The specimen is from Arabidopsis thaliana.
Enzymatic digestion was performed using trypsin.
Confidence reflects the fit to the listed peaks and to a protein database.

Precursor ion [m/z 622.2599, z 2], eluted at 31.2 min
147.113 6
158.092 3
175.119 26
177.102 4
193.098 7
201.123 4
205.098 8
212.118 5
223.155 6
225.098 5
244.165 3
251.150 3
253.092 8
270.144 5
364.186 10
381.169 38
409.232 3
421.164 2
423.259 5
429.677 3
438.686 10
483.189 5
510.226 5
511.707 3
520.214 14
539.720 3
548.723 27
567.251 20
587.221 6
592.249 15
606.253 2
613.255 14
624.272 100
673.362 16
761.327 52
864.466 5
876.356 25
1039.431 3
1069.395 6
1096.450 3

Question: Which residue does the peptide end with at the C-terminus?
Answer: R, that is, arginine.

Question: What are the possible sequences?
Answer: FGYDHGGGYDR
Estimated probability: 0.99
Runners-up: none found

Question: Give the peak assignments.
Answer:
ion	m/z
y1-17	158.092
y1	175.119
a2	177.102
b2	205.098
internal DH-28	225.098
internal DH	253.092
y7^2+	381.169
y8-18^2+	429.677
y8^2+	438.686
b4	483.189
y4	510.226
y9-17^2+	511.707
y9^2+	520.214
y10-18^2+	539.720
y10^2+	548.723
y5	567.251
y6-18	606.253
precursor-18^2+	613.255
y6	624.272
y7	761.327
y8	876.356
y9	1039.431
b10	1069.395
y10	1096.450

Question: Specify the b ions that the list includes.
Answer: b2, b4 and b10.